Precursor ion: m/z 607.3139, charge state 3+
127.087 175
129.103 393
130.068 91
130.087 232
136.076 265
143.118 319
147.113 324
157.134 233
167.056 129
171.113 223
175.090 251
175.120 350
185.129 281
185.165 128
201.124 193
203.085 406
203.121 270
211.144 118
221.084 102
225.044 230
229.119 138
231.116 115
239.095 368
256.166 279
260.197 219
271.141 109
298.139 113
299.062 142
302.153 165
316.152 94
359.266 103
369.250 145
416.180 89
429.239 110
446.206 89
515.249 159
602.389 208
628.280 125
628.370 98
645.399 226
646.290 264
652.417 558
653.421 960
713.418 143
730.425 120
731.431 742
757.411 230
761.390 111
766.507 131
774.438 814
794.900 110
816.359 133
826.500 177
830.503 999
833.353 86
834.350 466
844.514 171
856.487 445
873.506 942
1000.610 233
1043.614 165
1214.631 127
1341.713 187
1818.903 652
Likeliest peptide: MAVAESGMGIVEDK[Carbamyl]VIK
Estimated confidence: 90%
Next best: none in contention
Modifications: carbamylation on K14; Monoisotopic mass: 1818.9220 Da; Precursor mass error: -1.1 ppm; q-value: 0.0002; Order not fixed by the main ion series: M1-A2, A4-G7, D13-K14
Peak labels:
  129.10 y1-H2O
  130.09 y1-NH3
  147.11 y1
  175.09 a2
  203.09 b2
  260.20 y2
  302.15 b3
  359.27 y3
  416.18 int. EDK[Carbamyl]
  515.25 int. VEDK[Carbamyl]
  628.28 b7-H2O
  628.37 y5-NH3
  645.40 y5
  646.29 b7
  757.41 y6-NH3
  774.44 y6
  834.35 b9
  856.49 y7-NH3
  873.51 y7
  1043.61 y9

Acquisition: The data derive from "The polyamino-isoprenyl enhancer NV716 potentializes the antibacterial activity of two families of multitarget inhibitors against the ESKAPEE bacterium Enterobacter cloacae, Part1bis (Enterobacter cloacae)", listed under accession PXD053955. Species sampled: Enterobacter cloacae. Cells treated overnight with probe plus NV716 were bead-lysed, clicked to desthiobiotin-PEG3-azide and enriched on streptavidin. Proteins ran briefly into a NuPAGE gel and were trypsin digested. LC-MS/MS ran on a Q Exactive Plus with HCD, label-free quantification. Sample details: strain: ATCC 23355; material: cell lysate; extract: streptavidin enrichment of click-labelled proteins. Protease for the digest: trypsin. The data come from Q Exactive Plus. Fragment peaks have been charge-reduced to 1+ wherever their charge could be determined.